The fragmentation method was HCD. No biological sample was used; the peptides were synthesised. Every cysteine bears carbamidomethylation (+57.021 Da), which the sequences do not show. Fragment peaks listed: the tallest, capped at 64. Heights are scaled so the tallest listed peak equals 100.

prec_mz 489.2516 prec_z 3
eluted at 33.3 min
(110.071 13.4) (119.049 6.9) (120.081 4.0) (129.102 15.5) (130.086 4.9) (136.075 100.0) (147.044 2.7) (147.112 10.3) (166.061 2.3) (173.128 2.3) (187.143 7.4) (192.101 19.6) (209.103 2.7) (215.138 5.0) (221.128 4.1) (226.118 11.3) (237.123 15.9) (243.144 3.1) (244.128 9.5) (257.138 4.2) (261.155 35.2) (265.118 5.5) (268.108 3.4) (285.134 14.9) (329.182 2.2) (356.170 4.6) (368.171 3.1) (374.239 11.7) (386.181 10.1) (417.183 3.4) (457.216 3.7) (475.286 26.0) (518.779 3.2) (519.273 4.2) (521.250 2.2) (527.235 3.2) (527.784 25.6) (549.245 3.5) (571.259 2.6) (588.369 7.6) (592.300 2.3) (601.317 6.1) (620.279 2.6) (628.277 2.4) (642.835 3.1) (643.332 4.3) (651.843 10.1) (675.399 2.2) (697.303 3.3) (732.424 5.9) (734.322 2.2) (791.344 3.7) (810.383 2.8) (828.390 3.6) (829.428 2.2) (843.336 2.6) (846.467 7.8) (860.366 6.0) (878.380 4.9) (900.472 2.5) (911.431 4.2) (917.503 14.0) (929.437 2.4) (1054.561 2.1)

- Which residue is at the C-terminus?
  The residue is lysine (K).

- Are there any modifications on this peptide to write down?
  None to report.

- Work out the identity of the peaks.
  imm Y (136.08), y2+ (261.16), y4+ (475.29), y10++ (527.78), a2+ (237.12), y1-H2O+ (129.10), internal-FH (285.13), y9+ (917.50), imm H (110.07), y3+ (374.24), y1+ (147.11), internal-TFH (386.18), y12++ (651.84), y2-NH3+ (244.13), y8+ (846.47), y5+ (588.37), internal-LT-CO (187.14), y11++ (601.32), b8-H2O+ (860.37), y7+ (732.42), b2+ (265.12), internal-LT (215.14), y1-NH3+ (130.09), b8+ (878.38), internal-FHA (356.17), y12-NH3++ (643.33), internal-FH-CO (257.14), y10-NH3++ (519.27), imm F (120.08), internal-TFHA (457.22), b7+ (791.34), b4+ (549.25), y10-H2O++ (518.78), y12-H2O++ (642.84), y2-H2O+ (243.14), internal-TFH-H2O (368.17), internal-HA (209.10), b5+ (620.28), y9-NH3+ (900.47), internal-TIN (329.18), y6+ (675.40), b6+ (734.32), a4+ (521.25), y10+ (1054.56)

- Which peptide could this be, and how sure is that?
  YTFHANGSLTINK (very high, 99%)

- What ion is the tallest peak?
  Identity of m/z 136.075: imm Y - the immonium ion of tyrosine.

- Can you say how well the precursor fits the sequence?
  The deviation from the calculated m/z of 489.2527 is -2.2 ppm.